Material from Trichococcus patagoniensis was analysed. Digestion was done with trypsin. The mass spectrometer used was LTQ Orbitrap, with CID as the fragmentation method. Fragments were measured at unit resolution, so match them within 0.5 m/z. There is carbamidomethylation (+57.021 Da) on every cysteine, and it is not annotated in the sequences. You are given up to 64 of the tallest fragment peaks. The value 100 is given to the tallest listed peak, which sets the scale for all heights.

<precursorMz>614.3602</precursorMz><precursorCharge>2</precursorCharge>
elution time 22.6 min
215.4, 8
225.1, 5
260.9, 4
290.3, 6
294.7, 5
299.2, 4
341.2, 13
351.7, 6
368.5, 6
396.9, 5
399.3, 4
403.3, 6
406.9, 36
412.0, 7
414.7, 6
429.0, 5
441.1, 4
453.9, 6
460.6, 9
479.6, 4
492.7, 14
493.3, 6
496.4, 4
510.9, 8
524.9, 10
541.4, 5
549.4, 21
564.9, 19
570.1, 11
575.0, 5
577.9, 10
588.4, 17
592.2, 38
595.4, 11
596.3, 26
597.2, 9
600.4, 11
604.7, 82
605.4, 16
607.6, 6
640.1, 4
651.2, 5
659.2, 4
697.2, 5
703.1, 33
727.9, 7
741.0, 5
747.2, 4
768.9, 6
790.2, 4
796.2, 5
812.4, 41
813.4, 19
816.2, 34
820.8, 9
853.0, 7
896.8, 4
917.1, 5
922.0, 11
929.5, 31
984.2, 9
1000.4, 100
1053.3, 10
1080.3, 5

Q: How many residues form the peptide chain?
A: 11 amino acid residues.

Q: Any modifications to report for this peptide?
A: No, there is none to report.

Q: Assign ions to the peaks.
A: 294.7 (y5++), 703.1 (y6 +D), 816.2 (y7 +L), 929.5 (y8 +I), 1000.4 (y9 +A), 564.9 (y10++ +K), 299.2 (b3 +VKA), 412.0 (b4 +I), 640.1 (b6 +LD), 1053.3 (b10), 570.1 (y5-H2O), 605.4 (parent-H2O++)

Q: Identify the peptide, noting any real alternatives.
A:
* VKAILDNAIDR | high

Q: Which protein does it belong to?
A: Ribosome-recycling factor (frr, A0A2T5IKA4), residues 2 to 12.

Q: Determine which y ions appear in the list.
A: y5, y6, y7, y8, y9 and y10.

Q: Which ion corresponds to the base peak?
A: The m/z 1000.4 peak is y9, meaning the last 9 residues (AILDNAIDR), charge 1+.